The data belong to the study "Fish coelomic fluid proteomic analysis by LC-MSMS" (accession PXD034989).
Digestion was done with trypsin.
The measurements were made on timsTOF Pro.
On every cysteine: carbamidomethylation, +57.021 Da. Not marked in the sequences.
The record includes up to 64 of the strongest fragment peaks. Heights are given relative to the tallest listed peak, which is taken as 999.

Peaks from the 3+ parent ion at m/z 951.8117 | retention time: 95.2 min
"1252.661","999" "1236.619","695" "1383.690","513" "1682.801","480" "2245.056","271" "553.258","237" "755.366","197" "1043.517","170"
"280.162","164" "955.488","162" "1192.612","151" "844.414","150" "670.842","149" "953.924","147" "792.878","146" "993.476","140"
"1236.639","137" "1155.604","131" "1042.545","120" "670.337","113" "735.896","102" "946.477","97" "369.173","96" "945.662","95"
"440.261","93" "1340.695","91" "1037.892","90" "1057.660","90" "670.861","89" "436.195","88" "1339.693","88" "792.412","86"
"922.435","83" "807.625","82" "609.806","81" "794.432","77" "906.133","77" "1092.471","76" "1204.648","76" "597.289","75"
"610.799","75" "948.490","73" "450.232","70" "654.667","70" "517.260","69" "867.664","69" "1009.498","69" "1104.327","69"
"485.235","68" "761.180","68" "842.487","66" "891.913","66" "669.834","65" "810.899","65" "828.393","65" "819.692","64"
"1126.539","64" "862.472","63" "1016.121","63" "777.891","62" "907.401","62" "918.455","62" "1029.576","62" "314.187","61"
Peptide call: [Gln->pyro-Glu]-QLAQGKPSESNIFMSPISISSAFAMTK
Estimated confidence: 90%
Mods: cyclisation to pyroglutamate on the N-terminus
Chemical formula: C126H201N31O40S2
Share of listed intensity explained: 47%
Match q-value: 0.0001
Residues the ladder does not order: Q1-K6, P7-S10, N11-I12, I17-S18, I19-S20, S21-F23, A24-K27
Marked peaks: 1252.66: y(12), 1236.62: b(12), 1383.69: b(13), 2245.06: y(21), 553.26: b(11)-H2O++, 755.37: y(7), 955.49: y(9), 670.84: y(13)++ isotope, 792.88: b(15)-NH3++, 1155.60: y(11), 670.34: y(13)++, 1340.70: y(13) isotope, 1339.69: y(13), 609.81: b(12)-H2O++, 450.23: y(4), 1009.50: b(10)